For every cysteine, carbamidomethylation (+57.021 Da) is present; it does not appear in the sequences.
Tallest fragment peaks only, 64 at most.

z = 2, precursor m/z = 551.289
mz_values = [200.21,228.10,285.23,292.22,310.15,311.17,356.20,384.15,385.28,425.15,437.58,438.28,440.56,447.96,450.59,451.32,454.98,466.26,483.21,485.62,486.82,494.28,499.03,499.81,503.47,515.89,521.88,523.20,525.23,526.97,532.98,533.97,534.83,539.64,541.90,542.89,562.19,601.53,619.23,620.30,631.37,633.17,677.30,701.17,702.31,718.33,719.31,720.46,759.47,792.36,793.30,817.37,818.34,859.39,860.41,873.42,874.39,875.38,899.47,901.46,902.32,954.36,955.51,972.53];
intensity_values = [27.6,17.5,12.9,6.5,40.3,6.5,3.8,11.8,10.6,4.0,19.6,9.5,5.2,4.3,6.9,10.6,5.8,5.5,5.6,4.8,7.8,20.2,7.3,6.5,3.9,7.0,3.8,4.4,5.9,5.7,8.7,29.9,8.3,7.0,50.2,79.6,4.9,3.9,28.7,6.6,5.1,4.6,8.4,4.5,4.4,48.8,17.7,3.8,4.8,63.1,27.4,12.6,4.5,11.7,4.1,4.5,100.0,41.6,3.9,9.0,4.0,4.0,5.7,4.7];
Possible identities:
* NIGVVGHDYK (high, 99%)
Cleavages seen: 9 of 9
Protein: Uncharacterized protein (KP509_20G012800, A0A8T2SGY3)
Precursor neutral mass: 1100.563 Da
Annotation:
| m/z | ion |
|---|---|
| 310.15 | y2 |
| 425.15 | y3 |
| 562.19 | y4 |
| 619.23 | y5 |
| 718.33 | y6 |
| 817.37 | y7 |
| 874.39 | y8 |
| 437.58 | y8(2+) |
| 494.28 | y9(2+) |
| 228.10 | b2 |
| 285.23 | b3 |
| 384.15 | b4 |
| 483.21 | b5 |
| 677.30 | b7 |
| 792.36 | b8 |
| 955.51 | b9 |
| 292.22 | y2-H2O |
| 466.26 | b5-NH3 |
| 523.20 | b6-NH3 |
| 200.21 | a2 |
| 356.20 | a4 |
| 541.90 | prec-H2O(2+) |
| 620.30 | y5+i |
| 719.31 | y6+i |
| 793.30 | b8+i |
| 818.34 | y7+i |
| 875.38 | y8+i |

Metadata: This sample is of Ceratopteris richardii origin. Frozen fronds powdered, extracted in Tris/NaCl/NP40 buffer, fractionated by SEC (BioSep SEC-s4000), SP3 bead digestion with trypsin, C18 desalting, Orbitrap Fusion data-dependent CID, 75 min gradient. Conditions of this sample: run type: fraction series; material: frond extract; extract: native extract, size exclusion chromatography. Protease used: trypsin. Spectrometer: Orbitrap Fusion. Fragment tolerance: 0.5 m/z.